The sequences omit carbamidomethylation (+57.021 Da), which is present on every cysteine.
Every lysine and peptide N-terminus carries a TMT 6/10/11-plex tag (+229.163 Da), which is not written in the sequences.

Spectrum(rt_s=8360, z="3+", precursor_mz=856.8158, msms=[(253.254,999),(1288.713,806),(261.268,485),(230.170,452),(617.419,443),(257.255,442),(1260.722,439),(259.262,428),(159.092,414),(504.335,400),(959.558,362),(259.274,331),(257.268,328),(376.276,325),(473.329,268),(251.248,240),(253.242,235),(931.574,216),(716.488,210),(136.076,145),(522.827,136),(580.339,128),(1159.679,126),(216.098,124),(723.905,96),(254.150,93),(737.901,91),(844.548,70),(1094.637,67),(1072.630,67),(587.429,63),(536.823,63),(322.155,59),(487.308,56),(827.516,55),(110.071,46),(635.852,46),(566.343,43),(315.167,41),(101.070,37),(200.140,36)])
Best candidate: KEENLSEWYSQVIQK
Assignment confidence: almost certain
Modified residues: only the fixed ones; Explained intensity: 55%; Bond coverage: 12 of 14; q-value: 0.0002; Neutral mass: 2567.426 Da
Assigned peaks:
y1	376.276
y2	504.335
y3	617.419
y4	716.488
y5	844.548
y6	931.574
y7	1094.637
b1	587.429
b4	959.558
b5	1072.630
b5^2+	536.823
b6	1159.679
b6^2+	580.339
b7	1288.713
b8^2+	737.901
y2-NH3	487.308
b7-H2O^2+	635.852
a7	1260.722
int. SQ	216.098
int. NLS	315.167
imm. Q	101.070
imm. Y	136.076
imm. W	159.092
whole tag	230.170

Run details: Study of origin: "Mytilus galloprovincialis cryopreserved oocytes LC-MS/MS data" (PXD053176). The sample under study is from Mytilus galloprovincialis. Experimental condition: material: oocytes; multiplexed conditions: seawater control, DMSO 1.5 M, ethylene glycol 1.5 M, each cryoprotectant with flash freezing or monitored slow freezing; fraction: 6. The peptides come from proteins digested with trypsin. The data come from LTQ Orbitrap Elite.